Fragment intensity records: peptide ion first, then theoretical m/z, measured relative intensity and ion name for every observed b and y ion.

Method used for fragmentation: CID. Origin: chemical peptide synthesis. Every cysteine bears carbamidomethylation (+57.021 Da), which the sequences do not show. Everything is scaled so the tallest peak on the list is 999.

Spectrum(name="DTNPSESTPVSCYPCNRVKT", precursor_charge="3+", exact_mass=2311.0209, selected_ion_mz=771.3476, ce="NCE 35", mass=[331.125, 642.795, 644.252, 731.284, 740.855, 791.379, 834.895, 899.417, 942.933, 991.459, 1048.480], rel_int=[20, 20, 10, 20, 60, 60, 110, 60, 80, 999, 140], assignment=["b3", "y10²⁺", "b6", "b7", "y12²⁺", "y13²⁺", "y14²⁺", "y15²⁺", "y16²⁺", "y17²⁺", "y18²⁺"])

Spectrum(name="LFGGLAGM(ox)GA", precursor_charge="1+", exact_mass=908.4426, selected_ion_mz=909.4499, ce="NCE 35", mass=[294.112, 351.133, 375.203, 422.170, 488.287, 535.254, 559.324, 592.276, 616.345, 649.297, 763.381, 796.366, 820.402], rel_int=[60, 100, 50, 290, 70, 140, 420, 140, 190, 999, 729, 100, 220], assignment=["y3", "y4", "b4", "y5", "b5", "y6", "b6", "y7", "b7", "y8", "b8", "y9", "b9"])

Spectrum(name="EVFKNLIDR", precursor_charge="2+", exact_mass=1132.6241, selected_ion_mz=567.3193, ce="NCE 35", mass=[175.119, 229.118, 290.146, 379.730, 403.230, 453.264, 502.798, 516.314, 630.357, 758.452, 905.520, 959.520], rel_int=[312, 125, 125, 125, 187, 624, 250, 312, 999, 312, 312, 250], assignment=["y1", "b2", "y2", "y6²⁺", "y3", "y7²⁺", "y8²⁺", "y4", "y5", "y6", "y7", "b8"])

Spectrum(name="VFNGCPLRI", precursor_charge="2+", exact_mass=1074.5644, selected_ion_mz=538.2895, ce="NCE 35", mass=[247.144, 288.203, 329.689, 361.187, 401.287, 415.221, 418.208, 472.742, 488.755, 498.340, 578.239, 658.370, 715.392, 788.376, 829.435, 944.477, 976.503], rel_int=[280, 170, 10, 120, 30, 180, 90, 529, 230, 809, 160, 160, 390, 90, 999, 30, 20], assignment=["b2", "y2", "y5²⁺", "b3", "y3", "y7²⁺", "b4", "b8²⁺", "y8²⁺", "y4", "b5", "y5", "y6", "b7", "y7", "b8", "y8"])

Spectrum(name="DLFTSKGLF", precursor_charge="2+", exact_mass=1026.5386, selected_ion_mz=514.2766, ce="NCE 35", mass=[166.086, 229.118, 279.170, 336.192, 346.684, 376.187, 400.221, 431.737, 456.763, 464.287, 477.234, 551.319, 564.266, 652.366, 692.361, 749.383, 799.435, 862.467], rel_int=[240, 450, 30, 20, 10, 290, 350, 70, 20, 90, 170, 220, 30, 689, 40, 50, 999, 739], assignment=["y1", "b2", "y2", "y3", "b6²⁺", "b3", "y7²⁺", "b8²⁺", "y8²⁺", "y4", "b4", "y5", "b5", "y6", "b6", "b7", "y7", "b8"])

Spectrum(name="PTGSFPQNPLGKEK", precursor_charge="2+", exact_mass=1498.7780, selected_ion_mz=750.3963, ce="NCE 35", mass=[256.129, 276.155, 343.161, 404.250, 461.272, 490.230, 505.785, 574.356, 579.319, 587.282, 622.835, 651.346, 671.409, 677.344, 701.870, 715.341, 785.452, 829.384, 913.510, 1010.563, 1039.521, 1096.542, 1157.631, 1224.637, 1244.663, 1301.685, 1353.680, 1402.733], rel_int=[20, 30, 50, 20, 80, 90, 80, 20, 80, 20, 40, 240, 240, 150, 180, 60, 100, 80, 40, 999, 60, 20, 170, 80, 30, 70, 30, 20], assignment=["b3", "y2", "b4", "y3", "y4", "b5", "y9²⁺", "y5", "y10²⁺", "b6", "y11²⁺", "y12²⁺", "y6", "b13²⁺", "y13²⁺", "b7", "y7", "b8", "y8", "y9", "b10", "b11", "y10", "b12", "y11", "y12", "b13", "y13"])

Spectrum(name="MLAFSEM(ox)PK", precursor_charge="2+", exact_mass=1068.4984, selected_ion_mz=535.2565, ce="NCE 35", mass=[244.166, 245.132, 316.169, 391.201, 463.237, 469.736, 520.244, 550.269, 607.276, 679.312, 754.344, 825.381, 826.347, 938.465], rel_int=[60, 350, 250, 40, 110, 60, 110, 30, 320, 20, 390, 999, 649, 60], assignment=["y2", "b2", "b3", "y3", "b4", "y8²⁺", "y4", "b5", "y5", "b6", "y6", "y7", "b7", "y8"])

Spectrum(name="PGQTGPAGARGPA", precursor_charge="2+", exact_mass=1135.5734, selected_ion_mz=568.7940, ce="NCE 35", mass=[187.108, 244.129, 283.140, 348.693, 377.204, 384.188, 400.230, 427.728, 441.209, 447.233, 471.267, 475.744, 491.757, 520.268, 524.270, 528.289, 538.262, 599.326, 609.299, 666.321, 696.379, 737.358, 753.400, 854.448, 893.459, 950.480, 982.506, 1039.528], rel_int=[774, 42, 352, 70, 42, 155, 127, 56, 169, 197, 183, 253, 352, 324, 661, 591, 900, 84, 84, 70, 999, 155, 844, 619, 98, 127, 56, 113], assignment=["y2", "y3", "b3", "y8²⁺", "y9²⁺", "b4", "y4", "y10²⁺", "b5", "b10²⁺", "y5", "b11²⁺", "y11²⁺", "y12²⁺", "b12²⁺", "y6", "b6", "y7", "b7", "b8", "y8", "b9", "y9", "y10", "b10", "b11", "y11", "y12"])

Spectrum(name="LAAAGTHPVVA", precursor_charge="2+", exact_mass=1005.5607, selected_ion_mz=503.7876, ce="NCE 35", mass=[185.128, 189.123, 256.166, 327.203, 384.224, 385.245, 409.730, 411.727, 447.246, 459.264, 485.272, 522.303, 622.331, 623.351, 680.373, 751.410, 818.452, 822.447, 893.484, 917.520], rel_int=[270, 90, 220, 150, 50, 200, 160, 190, 40, 999, 330, 60, 170, 130, 500, 390, 360, 759, 60, 60], assignment=["b2", "y2", "b3", "b4", "b5", "y4", "b9²⁺", "y9²⁺", "y10²⁺", "b10²⁺", "b6", "y5", "b7", "y6", "y7", "y8", "b9", "y9", "y10", "b10"])

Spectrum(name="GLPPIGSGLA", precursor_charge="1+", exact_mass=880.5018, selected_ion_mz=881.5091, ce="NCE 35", mass=[478.302, 535.324, 614.351, 622.356, 679.377, 711.404, 792.461], rel_int=[20, 10, 20, 30, 40, 999, 290], assignment=["b5", "b6", "y7", "b7", "b8", "y8", "b9"])